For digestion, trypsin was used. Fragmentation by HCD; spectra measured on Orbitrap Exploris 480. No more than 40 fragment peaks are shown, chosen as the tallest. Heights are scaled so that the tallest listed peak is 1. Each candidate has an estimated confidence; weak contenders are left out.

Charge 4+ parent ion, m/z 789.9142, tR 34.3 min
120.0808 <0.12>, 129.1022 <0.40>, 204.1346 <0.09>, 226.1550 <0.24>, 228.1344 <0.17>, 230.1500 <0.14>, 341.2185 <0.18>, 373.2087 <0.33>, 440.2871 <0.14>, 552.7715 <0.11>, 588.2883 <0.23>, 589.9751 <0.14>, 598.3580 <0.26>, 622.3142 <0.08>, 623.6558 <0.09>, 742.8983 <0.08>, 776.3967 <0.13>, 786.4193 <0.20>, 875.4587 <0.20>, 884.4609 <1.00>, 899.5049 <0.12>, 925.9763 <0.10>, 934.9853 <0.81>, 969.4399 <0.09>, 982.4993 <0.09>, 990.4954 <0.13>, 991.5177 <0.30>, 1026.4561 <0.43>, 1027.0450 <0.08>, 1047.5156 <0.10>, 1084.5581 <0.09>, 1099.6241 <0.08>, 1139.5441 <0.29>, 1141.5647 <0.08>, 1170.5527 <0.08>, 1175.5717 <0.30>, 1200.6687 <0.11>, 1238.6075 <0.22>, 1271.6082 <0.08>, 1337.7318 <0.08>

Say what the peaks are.
884.4609 is y16++, 934.9853 is y17++, 373.2087 is y3, 1175.5717 is b11, 991.5177 is y18++, 598.3580 is y5, 226.1550 is PK internal, 588.2883 is b11++, 875.4587 is b8, 786.4193 is y7, 230.1500 is b2, 589.9751 is y16+++, 776.3967 is b7, 990.4954 is b9, 899.5049 is y8, 120.0808 is immonium F, 1200.6687 is y11, 552.7715 is b10++, 925.9763 is y17-H2O++, 623.6558 is y17+++, 742.8983 is y13++, 1337.7318 is y12, 1027.0450 is y19++, 1099.6241 is y10

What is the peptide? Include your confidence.
TKIGDFNVDNAITPADFHTTVLGMPKPKE
Probability: 90%

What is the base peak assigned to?
m/z 884.4609 corresponds to y16++, i.e. the last 16 residues (PADFHTTVLGMPKPKE), charge 2+.